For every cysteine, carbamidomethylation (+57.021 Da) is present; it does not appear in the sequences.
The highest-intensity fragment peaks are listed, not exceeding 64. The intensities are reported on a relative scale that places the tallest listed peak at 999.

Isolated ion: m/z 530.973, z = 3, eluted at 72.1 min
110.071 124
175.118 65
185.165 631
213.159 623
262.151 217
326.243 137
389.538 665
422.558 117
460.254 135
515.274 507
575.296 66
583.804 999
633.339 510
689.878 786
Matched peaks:
- 110.071: immonium H
- 175.118: y1+
- 185.165: a2+
- 213.159: b2+
- 262.151: y2+
- 326.243: b3+
- 422.558: y11+++
- 460.254: y12+++
- 515.274: y9++
- 575.296: y10-NH3++
- 583.804: y10++
- 633.339: y11++
- 689.878: y12++
Call: LVLVHGSRPQIESR
Confidence in the match: 90%
Close rivals: none
Chemical formula: C69H119N23O20 | Share of listed intensity explained: 88% | Cleavages seen: 6 of 13 | Species: Pseudomonas putida

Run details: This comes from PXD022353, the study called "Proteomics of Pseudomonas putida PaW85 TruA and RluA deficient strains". Taxonomy: Pseudomonas putida KT2440. Sample conditions: strain: PaW85 (KT2440 isogenic); material: whole cells; genotype: wild type; medium: M9 glucose + casamino acids; time: mid-log phase. The digestion used trypsin. The mass spectrometer was LTQ Orbitrap XL.